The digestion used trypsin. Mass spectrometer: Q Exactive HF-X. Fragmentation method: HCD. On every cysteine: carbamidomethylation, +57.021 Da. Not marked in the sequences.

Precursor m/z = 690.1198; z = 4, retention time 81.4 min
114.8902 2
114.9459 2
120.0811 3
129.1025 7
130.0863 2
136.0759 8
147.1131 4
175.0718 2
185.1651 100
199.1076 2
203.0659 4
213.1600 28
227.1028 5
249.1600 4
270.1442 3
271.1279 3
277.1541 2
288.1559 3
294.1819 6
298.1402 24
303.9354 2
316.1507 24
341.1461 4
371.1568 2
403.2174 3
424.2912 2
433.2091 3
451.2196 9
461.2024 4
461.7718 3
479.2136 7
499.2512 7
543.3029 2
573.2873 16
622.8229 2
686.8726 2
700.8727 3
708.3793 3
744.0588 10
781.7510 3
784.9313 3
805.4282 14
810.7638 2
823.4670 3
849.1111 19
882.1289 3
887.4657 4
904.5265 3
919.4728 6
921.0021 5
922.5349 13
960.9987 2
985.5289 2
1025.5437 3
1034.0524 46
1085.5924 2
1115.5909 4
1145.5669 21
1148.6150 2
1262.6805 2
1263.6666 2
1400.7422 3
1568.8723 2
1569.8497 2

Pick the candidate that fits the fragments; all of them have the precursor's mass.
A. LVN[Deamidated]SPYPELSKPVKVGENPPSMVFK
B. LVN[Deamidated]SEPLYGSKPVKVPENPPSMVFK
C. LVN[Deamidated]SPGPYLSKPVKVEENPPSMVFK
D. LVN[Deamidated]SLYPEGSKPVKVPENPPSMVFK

Select D (LVN[Deamidated]SLYPEGSKPVKVPENPPSMVFK). Compare the matched b and y ions: 12 for A, 19 for B, 12 for C and 22 for D.

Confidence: fairly confident
Lower-ranked matches: LVNSLYPEGSKPVKVPENPPSMVFK isolated at M+1 [doubtful]
Interpreted peaks, assuming the first: a2 at 185.17; y19^2+ at 1034.05; b2 at 213.16; int N[Deamidated]SL at 316.15; int N[Deamidated]SL-H2O at 298.14; y10 at 1145.57; y23^3+ at 849.11; y10^2+ at 573.29; y7 at 805.43; y20^3+ at 744.06; Imm-Y at 136.08; int N[Deamidated]SLY at 479.21; int PEGSK at 499.25; y1-H2O at 129.10; y2 at 294.18; y8 at 919.47; y17^2+ at 921.00; int PE at 227.10; y1 at 147.11; y20^2+ at 1115.59; int N[Deamidated]S at 203.07; int PEN at 341.15; y24^3+ at 882.13; Imm-F at 120.08; b19^2+ at 1025.54; y14^2+ at 784.93; y6 at 708.38; y21^3+ at 781.75; y7^2+ at 403.22; int PE-CO at 199.11; y18^2+ at 985.53; y11^2+ at 622.82; int PEGS at 371.16; int PVKV at 424.29; y22^3+ at 810.76; int N[Deamidated]S-CO at 175.07; y1-NH3 at 130.09; y2-NH3 at 277.15; y12^2+ at 686.87